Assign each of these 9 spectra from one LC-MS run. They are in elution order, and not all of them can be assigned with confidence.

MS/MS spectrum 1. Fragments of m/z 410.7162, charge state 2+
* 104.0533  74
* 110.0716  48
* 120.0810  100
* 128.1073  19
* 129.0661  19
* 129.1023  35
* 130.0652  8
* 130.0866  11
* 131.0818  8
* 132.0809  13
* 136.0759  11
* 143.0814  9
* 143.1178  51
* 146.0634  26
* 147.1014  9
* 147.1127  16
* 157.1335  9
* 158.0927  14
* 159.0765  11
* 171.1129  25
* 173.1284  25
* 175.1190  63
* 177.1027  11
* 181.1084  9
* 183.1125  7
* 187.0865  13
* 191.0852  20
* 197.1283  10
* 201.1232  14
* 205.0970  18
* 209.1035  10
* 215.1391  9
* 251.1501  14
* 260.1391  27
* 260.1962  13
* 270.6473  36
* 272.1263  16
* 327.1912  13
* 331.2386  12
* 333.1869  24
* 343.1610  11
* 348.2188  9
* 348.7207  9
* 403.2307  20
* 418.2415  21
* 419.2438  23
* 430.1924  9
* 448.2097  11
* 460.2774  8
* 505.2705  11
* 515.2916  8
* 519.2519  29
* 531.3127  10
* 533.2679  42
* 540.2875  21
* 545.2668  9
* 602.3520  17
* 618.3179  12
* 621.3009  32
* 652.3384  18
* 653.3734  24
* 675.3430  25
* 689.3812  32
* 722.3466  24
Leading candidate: MSAAEALK
Assignment confidence: confident, 98%
Alternative assignments: none
Mods: none
Fragment assignments:
  104.0533 M immonium
  129.1023 y(1)-H2O+
  130.0866 y(1)-NH3+
  147.1127 y(1)+
  191.0852 a(2)+
  260.1962 y(2)+
  331.2386 y(3)+
  460.2774 y(4)+
  531.3127 y(5)+
  602.3520 y(6)+
  689.3812 y(7)+

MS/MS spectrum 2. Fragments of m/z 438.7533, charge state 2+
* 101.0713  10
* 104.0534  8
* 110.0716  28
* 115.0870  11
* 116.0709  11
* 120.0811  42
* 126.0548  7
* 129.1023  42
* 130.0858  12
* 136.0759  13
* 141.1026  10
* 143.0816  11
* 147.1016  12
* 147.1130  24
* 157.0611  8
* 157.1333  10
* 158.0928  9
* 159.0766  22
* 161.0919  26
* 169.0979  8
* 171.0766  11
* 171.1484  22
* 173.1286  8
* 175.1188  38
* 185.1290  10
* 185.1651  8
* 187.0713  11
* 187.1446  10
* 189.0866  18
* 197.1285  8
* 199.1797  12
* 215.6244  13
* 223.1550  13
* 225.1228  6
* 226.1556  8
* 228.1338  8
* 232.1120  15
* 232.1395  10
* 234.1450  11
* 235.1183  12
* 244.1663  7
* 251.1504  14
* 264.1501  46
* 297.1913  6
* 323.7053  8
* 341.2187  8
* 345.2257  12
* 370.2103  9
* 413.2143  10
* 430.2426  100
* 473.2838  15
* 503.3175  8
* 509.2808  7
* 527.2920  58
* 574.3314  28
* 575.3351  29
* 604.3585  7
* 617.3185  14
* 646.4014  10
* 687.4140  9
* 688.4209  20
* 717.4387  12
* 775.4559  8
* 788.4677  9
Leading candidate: TSLTQLGR via the M+1 peak
Assignment confidence: confident, 99%
Alternative assignments: none
Mods: none
Fragment assignments:
  101.0713 Q immonium
  158.0928 y(1)-NH3+
  161.0919 a(2)+
  171.0766 b(2)-H2O+
  175.1188 y(1)+
  189.0866 b(2)+
  232.1395 y(2)+
  345.2257 y(3)+
  473.2838 y(4)+
  574.3314 y(5)+
  575.3351 y(5)+ 13C
  687.4140 y(6)+
  688.4209 y(6)+ 13C

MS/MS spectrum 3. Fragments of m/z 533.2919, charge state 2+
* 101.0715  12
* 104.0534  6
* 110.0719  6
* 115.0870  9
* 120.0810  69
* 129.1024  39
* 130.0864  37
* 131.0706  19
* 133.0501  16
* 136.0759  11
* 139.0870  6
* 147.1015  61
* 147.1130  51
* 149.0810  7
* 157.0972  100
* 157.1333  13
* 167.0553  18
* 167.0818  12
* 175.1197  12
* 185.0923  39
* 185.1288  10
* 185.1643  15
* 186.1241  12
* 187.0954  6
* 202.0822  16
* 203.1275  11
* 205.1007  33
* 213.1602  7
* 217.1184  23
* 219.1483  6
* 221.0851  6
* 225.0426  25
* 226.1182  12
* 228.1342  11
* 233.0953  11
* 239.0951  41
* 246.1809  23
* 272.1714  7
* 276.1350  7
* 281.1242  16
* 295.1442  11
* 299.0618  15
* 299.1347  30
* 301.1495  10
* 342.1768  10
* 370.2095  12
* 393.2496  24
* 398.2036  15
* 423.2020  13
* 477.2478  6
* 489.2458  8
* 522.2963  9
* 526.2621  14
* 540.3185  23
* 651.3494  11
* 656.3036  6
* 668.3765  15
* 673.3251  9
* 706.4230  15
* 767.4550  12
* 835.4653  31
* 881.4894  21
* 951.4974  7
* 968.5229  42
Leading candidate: PSNVQFFVK
Assignment confidence: confident, 99%
Alternative assignments: none
Mods: none
Fragment assignments:
  101.0715 Q immonium
  120.0810 F immonium
  129.1024 y(1)-H2O+
  130.0864 y(1)-NH3+
  147.1130 y(1)+
  157.0972 a(2)+
  167.0818 b(2)-H2O+
  185.0923 b(2)+
  202.0822 int. SN
  228.1342 int. VQ
  246.1809 y(2)+
  276.1350 int. QF
  281.1242 b(3)-H2O+
  295.1442 int. FF
  299.1347 b(3)+
  301.1495 int. SNV
  342.1768 int. NVQ
  370.2095 a(4)+
  393.2496 y(3)+
  398.2036 b(4)+
  423.2020 int. QFF
  489.2458 int. NVQF
  526.2621 b(5)+
  540.3185 y(4)+
  651.3494 y(5)-NH3+
  656.3036 b(6)-NH3+
  668.3765 y(5)+
  673.3251 b(6)+
  881.4894 y(7)+
  951.4974 y(8)-NH3+
  968.5229 y(8)+

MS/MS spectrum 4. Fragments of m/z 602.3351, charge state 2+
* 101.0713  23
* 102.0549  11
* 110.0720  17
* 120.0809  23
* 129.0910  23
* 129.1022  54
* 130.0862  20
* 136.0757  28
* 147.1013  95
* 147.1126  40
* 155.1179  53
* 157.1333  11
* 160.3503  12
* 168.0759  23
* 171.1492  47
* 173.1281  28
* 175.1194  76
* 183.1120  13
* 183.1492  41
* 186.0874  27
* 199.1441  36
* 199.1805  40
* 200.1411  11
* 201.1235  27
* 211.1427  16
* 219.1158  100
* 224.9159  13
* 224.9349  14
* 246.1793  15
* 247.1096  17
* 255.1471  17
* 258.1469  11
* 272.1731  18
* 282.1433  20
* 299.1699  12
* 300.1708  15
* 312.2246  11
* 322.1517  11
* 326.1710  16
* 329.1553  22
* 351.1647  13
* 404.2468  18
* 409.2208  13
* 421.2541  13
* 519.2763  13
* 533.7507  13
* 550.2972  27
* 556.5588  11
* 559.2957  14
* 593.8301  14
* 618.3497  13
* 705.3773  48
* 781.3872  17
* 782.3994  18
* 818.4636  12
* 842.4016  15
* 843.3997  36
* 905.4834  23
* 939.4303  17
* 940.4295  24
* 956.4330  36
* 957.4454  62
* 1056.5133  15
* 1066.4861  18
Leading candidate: QGLSLSVDSAVK
Assignment confidence: confident, 99%
Alternative assignments: none
Mods: none
Fragment assignments:
  101.0713 a(1)+
  129.1022 y(1)-H2O+
  130.0862 y(1)-NH3+
  147.1126 y(1)+
  168.0759 b(2)-H2O+
  186.0874 b(2)+
  246.1793 y(2)+
  258.1469 int. GLS
  282.1433 b(3)-NH3+
  299.1699 b(3)+
  404.2468 y(4)+
  519.2763 y(5)+
  593.8301 parent-NH3++
  618.3497 y(6)+
  705.3773 y(7)+
  782.3994 b(8)-H2O+
  818.4636 y(8)+
  905.4834 y(9)+

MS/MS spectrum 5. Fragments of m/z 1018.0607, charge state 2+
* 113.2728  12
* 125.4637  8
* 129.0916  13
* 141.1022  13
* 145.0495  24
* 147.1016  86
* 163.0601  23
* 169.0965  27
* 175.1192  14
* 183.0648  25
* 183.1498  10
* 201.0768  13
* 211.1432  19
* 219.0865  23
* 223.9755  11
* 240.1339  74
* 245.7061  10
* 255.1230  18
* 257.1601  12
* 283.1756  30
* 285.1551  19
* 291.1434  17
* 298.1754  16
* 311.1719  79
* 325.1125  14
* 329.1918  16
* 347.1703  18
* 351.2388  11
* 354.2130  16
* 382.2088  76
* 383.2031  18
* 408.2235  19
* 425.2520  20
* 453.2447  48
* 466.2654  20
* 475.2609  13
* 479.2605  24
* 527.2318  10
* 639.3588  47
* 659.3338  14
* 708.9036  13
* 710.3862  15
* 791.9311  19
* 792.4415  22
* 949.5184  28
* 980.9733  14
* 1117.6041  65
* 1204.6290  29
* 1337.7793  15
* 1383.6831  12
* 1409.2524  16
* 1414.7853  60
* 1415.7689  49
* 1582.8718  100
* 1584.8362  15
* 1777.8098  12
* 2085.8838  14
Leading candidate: AAPAAAPAPISPAPAAAPPAAGAR
Assignment confidence: fairly confident, 90%
Alternative assignments: none
Mods: none
Fragment assignments:
  141.1022 int. AP-CO
  169.0965 int. AP
  175.1192 y(1)+
  183.1498 int. PI-CO
  211.1432 int. PI
  240.1339 b(3)+
  283.1756 a(4)+
  298.1754 int. PIS
  311.1719 b(4)+
  354.2130 a(5)+
  382.2088 b(5)+
  408.2235 int. PAAAP
  425.2520 a(6)+
  453.2447 b(6)+
  466.2654 int. PAPIS
  479.2605 int. PAAAPA
  639.3588 y(7)+
  710.3862 y(8)+
  791.9311 y(18)++
  949.5184 y(11)+
  1117.6041 y(13)+
  1204.6290 y(14)+
  1414.7853 y(16)+
  1582.8718 y(18)+

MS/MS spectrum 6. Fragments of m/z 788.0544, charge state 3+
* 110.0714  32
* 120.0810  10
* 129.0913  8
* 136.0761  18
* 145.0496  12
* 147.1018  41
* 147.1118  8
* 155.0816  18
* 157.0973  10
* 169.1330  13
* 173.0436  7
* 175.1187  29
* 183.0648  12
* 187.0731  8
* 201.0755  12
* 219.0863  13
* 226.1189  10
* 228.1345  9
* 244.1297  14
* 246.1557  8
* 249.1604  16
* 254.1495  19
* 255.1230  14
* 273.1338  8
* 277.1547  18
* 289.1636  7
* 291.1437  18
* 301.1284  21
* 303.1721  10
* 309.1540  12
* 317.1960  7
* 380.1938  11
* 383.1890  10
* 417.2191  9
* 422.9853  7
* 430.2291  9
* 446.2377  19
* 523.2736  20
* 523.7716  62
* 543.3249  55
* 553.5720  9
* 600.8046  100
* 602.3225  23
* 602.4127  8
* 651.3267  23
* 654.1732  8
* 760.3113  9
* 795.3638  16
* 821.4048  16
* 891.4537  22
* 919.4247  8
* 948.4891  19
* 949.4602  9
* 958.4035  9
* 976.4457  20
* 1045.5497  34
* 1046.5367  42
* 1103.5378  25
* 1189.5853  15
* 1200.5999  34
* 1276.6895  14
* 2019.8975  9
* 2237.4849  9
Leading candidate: TPHHDGFPSPVGSPGPGSFTVQR via the M+1 peak
Assignment confidence: fairly confident, 90%
Alternative assignments: none
Mods: none
Fragment assignments:
  110.0714 H immonium
  120.0810 F immonium
  175.1187 y(1)+
  226.1189 int. VGS-H2O
  244.1297 int. VGS
  254.1495 int. PVG
  303.1721 y(2)+
  309.1540 int. PGPG
  446.2377 y(8)++
  523.2736 y(10)++
  523.7716 y(10)++ 13C
  891.4537 y(8)+
  948.4891 y(9)+
  958.4035 b(9)-H2O+
  976.4457 b(9)+
  1045.5497 y(10)+
  1189.5853 y(12)+

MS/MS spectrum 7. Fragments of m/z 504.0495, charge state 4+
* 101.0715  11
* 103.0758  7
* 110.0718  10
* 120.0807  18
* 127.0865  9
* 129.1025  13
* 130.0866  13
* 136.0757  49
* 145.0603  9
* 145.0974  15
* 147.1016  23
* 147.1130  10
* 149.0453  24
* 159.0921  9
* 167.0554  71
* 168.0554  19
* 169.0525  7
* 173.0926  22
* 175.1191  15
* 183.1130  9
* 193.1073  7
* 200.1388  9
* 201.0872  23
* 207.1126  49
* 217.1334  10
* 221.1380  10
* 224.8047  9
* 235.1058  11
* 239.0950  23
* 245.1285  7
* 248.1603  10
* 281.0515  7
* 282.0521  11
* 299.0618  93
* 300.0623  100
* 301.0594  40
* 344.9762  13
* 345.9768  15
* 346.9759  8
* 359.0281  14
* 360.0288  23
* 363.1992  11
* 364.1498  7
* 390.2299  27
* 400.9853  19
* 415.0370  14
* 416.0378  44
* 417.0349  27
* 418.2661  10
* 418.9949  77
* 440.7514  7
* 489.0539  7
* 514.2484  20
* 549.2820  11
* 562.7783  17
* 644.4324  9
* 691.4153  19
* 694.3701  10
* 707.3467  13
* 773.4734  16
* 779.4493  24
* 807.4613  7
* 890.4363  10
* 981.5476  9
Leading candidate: KPPPVTALQVTTPSGHLIR via the M+1 peak
Assignment confidence: leaning, 70%
Alternative assignments: none
Fragment assignments:
  101.0715 Q immonium
  110.0718 H immonium
  175.1191 y(1)+
  390.2299 y(7)++
  440.7514 y(8)++
  691.4153 b(7)+
  779.4493 y(7)+
  981.5476 y(9)+

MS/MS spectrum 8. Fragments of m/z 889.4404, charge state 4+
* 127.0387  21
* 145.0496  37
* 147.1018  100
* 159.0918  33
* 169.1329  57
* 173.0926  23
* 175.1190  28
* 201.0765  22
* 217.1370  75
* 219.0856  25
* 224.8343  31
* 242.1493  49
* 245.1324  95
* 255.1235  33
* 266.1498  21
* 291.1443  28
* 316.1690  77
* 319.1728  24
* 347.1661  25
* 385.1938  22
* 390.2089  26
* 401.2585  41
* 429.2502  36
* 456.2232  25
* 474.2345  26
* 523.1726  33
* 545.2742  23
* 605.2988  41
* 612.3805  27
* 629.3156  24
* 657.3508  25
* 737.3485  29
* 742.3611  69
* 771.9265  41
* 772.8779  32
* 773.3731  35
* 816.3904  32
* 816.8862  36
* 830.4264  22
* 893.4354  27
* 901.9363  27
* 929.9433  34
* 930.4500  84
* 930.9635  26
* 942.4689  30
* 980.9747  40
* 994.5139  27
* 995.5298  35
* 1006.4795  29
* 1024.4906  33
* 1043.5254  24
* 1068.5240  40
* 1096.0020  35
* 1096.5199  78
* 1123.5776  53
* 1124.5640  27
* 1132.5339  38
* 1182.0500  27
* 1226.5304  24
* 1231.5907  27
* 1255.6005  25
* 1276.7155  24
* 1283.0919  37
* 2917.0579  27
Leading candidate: LM[Oxidation]AISAATAAAGGSTAGSSTGGLSAN[Deamidated]QSTTSLHNTASGR via the M+2 peak
Assignment confidence: leaning, 65%
Alternative assignments: LM[Oxidation]AISAATAAAGGSTAGSSTGGLSANQ[Deamidated]STTSLHNTASGR via the M+2 peak (doubtful, 20%)
Fragment assignments, assuming the first:
  175.1190 y(1)+
  319.1728 y(3)+
  390.2089 y(4)+
  474.2345 y(5)-NH3+
  605.2988 y(6)+
  742.3611 y(7)+
  773.3731 y(15)++
  816.8862 y(16)++
  893.4354 y(18)-NH3++
  901.9363 y(18)++
  930.4500 y(19)++
  942.4689 y(9)+
  980.9747 y(20)++
  1024.4906 y(21)++
  1043.5254 y(10)+
  1096.5199 y(23)++
  1231.5907 y(12)+
  1283.0919 y(28)++

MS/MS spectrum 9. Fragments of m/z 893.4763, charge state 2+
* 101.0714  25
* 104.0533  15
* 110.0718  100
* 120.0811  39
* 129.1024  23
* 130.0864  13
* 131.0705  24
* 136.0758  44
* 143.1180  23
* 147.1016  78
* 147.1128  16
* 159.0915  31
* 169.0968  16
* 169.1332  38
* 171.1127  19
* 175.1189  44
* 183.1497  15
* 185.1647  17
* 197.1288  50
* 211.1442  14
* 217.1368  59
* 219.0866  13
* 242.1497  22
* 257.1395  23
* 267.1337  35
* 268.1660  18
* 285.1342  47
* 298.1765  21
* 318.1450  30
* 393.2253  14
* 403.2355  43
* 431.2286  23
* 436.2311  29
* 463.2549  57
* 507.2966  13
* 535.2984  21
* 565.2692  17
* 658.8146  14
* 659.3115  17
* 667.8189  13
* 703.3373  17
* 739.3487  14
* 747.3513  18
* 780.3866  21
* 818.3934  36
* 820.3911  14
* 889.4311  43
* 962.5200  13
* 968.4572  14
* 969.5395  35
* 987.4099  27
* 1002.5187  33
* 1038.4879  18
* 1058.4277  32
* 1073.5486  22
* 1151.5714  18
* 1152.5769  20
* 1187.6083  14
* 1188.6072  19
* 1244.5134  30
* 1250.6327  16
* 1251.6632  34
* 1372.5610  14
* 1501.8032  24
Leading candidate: ANLHVVLAFSPAGDAFR via the M+1 peak
Assignment confidence: leaning, 70%
Alternative assignments: none
Fragment assignments:
  110.0718 H immonium
  120.0811 F immonium
  175.1189 y(1)+
  393.2253 y(3)+
  436.2311 b(4)+
  535.2984 b(5)+
  565.2692 y(5)+
  820.3911 y(8)+
  1038.4879 y(10)+
  1151.5714 y(11)+
  1152.5769 y(11)+ 13C
  1250.6327 y(12)+

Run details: The biological material was derived from Chlamydomonas reinhardtii. Experimental condition: strain: 21gr (CC-1690, mt+); genotype: wild type; material: cilia. Cleavage enzyme: trypsin. Spectra from Q Exactive HF, fragmentation method HCD.